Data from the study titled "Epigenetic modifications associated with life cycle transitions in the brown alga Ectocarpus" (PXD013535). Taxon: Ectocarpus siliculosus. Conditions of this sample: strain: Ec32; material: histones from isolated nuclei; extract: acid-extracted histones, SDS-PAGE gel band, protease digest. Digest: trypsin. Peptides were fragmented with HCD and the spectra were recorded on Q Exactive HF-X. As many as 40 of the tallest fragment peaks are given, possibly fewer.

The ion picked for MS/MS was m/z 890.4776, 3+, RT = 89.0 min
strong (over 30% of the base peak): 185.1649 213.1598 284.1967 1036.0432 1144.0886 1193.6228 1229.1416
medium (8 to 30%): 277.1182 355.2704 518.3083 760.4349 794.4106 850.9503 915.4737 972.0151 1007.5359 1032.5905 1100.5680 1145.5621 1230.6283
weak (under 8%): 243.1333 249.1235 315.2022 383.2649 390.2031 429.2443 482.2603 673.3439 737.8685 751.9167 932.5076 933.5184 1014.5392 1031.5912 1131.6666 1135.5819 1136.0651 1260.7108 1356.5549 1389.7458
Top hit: VLAVSEGALEILEEQRGDIEPVFR
Match probability: 0.99
Modified residues: none
Chemical formula: C118H193N31O39
Backbone bonds with an ion: 14 of 23
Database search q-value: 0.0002
Source protein: peptidylprolyl isomerase (Esi_0201_0031, D8LI28)
Precursor neutral mass: 2668.411 Da
Order not shown by the fragments: V1-L2, E14-D18, I19-E20, P21-R24
Peak assignments: 185.1649 -> a2; 213.1598 -> b2; 243.1333 -> LE internal; 284.1967 -> b3; 355.2704 -> a4; 383.2649 -> b4; 518.3083 -> y4; 673.3439 -> y11++; 737.8685 -> y12++; 760.4349 -> y6; 794.4106 -> y13++; 850.9503 -> y14++; 915.4737 -> y15++; 972.0151 -> y16++; 1007.5359 -> y17++; 1036.0432 -> y18++; 1100.5680 -> y19++; 1144.0886 -> y20++; 1193.6228 -> y21++; 1229.1416 -> y22++
Probably mixed in: FELEEVVDFLKNPAK, charge 2, m/z 889.47; its peaks: 277.1182 -> b2; 315.2022 -> y3; 390.2031 -> b3; 429.2443 -> y4; 1031.5912 -> y9